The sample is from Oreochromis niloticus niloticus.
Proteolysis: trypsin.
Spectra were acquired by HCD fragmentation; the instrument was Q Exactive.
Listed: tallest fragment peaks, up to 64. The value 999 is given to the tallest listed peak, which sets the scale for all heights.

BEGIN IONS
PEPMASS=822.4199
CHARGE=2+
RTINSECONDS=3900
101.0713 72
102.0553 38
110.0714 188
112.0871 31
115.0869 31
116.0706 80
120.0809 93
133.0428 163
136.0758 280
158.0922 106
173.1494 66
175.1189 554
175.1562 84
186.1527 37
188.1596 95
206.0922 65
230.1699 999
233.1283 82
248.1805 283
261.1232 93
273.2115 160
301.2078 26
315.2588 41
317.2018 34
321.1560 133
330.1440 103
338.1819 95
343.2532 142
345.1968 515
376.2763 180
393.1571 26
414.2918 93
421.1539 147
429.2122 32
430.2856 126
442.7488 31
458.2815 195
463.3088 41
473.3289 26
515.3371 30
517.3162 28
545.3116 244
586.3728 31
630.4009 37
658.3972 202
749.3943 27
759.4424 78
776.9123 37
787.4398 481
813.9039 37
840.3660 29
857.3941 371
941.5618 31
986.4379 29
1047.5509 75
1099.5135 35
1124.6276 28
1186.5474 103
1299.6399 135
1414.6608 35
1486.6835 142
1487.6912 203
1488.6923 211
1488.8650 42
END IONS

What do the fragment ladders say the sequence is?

The precursor at m/z 822.4199, charge 2+, has a neutral mass of 1642.825 Da.

y series | from C-terminus | start H2O + H+ (19.018):
y1 175.1189: +156.1011 = R
y2 338.1819: +163.0630 = Y
y 857.3941: +519.2122 = residues left unassigned
y 986.4379: +129.0438 = E
y 1099.5135: +113.0756 = L/I
y 1186.5474: +87.0339 = S
y 1299.6399: +113.0925 = L/I
Gap between the last y ion and the whole peptide (MH+): 344.19 = D with the terminal +229.16

b-ion series, N-terminus onward, starting at 1.007 (a proton):
b1 345.1968: +344.1895 = D with the terminal +229.16
b2 458.2815: +113.0847 = L/I
b3 545.3116: +87.0301 = S
b4 658.3972: +113.0856 = L/I
b5 787.4398: +129.0426 = E
b7 1047.5509: +260.1111 = a gap, perhaps L/I + M(+15.99), or P + Y

Joining the ladders at b 1047.5509 and y 338.1819: 259.11 = a gap, perhaps C(+57.02) + V, or M + Q

Putting the steps together: (tmt)-DLSLE(260.1111 Da)(259.11 Da)YR. This is not a full sequence. L = Leu or Ile.

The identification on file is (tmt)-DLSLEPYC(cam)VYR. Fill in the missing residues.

260.1111 = PY (calculated 260.116)
259.11 = C(cam)V (calculated 259.099)
Total: 1642.823 Da calculated, 1642.825 Da from the precursor.

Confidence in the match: 0.99
Explained peaks:
- 175.1189: y(1)
- 338.1819: y(2)
- 857.3941: y(6)
- 986.4379: y(7)
- 1099.5135: y(8)
- 1186.5474: y(9)
- 1299.6399: y(10)
- 345.1968: b(1)
- 458.2815: b(2)
- 545.3116: b(3)
- 658.3972: b(4)
- 787.4398: b(5)
- 1047.5509: b(7)
- 158.0922: y(1)-NH3
- 321.1560: y(2)-NH3
- 840.3660: y(6)-NH3
- 317.2018: a(1)
- 430.2856: a(2)
- 517.3162: a(3)
- 630.4009: a(4)
- 759.4424: a(5)
- 813.9039: precursor-NH3²⁺
- 233.1283: internal PY-CO
- 261.1232: internal PY
- 421.1539: internal PYC(cam)
- 102.0553: Imm-E
- 112.0871: Imm-R-NH3
- 133.0428: Imm-C(cam)
- 136.0758: Imm-Y
- 230.1699: tag ion